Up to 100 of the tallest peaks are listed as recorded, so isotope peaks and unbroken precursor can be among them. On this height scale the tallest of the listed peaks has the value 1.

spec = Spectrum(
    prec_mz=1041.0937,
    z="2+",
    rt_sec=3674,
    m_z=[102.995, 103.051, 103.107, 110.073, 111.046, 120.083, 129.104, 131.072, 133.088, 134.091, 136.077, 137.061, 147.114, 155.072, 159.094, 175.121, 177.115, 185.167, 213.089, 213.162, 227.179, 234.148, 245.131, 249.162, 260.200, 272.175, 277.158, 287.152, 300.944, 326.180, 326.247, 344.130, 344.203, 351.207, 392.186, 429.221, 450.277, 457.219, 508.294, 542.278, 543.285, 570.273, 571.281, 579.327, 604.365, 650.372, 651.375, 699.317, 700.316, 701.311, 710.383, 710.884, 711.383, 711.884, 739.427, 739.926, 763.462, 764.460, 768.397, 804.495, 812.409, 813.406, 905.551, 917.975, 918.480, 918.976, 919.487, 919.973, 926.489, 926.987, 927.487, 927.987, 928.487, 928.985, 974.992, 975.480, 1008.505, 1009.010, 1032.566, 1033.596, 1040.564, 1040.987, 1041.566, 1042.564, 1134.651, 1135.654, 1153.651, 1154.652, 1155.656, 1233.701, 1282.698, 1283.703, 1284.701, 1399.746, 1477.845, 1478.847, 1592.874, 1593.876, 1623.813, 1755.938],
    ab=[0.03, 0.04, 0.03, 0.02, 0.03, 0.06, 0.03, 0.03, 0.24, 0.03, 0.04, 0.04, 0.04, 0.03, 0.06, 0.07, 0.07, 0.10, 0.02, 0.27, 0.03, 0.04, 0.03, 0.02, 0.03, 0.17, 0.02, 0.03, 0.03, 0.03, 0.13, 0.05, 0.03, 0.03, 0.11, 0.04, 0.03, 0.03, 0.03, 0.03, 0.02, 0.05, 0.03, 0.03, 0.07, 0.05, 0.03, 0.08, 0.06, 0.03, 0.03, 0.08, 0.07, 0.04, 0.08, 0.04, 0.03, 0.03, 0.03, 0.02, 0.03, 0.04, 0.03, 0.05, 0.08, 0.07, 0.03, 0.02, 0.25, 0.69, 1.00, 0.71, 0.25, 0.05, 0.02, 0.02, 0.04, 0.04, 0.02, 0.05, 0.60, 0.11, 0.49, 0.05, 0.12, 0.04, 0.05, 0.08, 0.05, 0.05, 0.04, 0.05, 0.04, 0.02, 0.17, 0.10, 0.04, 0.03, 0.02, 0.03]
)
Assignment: VIIYDPFVTQTTVGTLVSK
Probability correct: 0.99
Other possibilities: none
Molecular formula: C97H157N21O29
Calculated mass: 2080.1456 Da
Explained intensity: 18%
Cleavages seen: 9 of 18
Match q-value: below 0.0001
Precursor neutral mass: 2080.173 Da
Assignments: 213.162 b(2)+ | 1477.845 y(14)+ | 326.247 b(3)+ | 1134.651 y(11)+ | 392.186 int. IYD | 1478.847 y(14)+ iso1 | 185.167 a(2)+ | 739.427 y(14)++ | 120.083 immonium F | 1033.596 y(10)+ | 147.114 y(1)+ | 1592.874 y(15)+ | 234.148 y(2)+ | 739.926 y(14)++ iso1 | 1135.654 y(11)+ iso1 | 136.077 immonium Y | 508.294 y(10)-H2O++ | 129.104 y(1)-H2O+ | 1593.876 y(15)+ iso1 | 344.203 int. PFV | 1755.938 y(16)+ | 804.495 y(8)+

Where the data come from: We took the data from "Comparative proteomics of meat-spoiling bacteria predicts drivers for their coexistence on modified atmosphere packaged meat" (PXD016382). Experimental condition: material: bacterial cells; medium: meat simulation medium; time: exponential growth phase. The peptides result from digestion with trypsin. MS/MS on Q Exactive HF-X, fragmentation by HCD.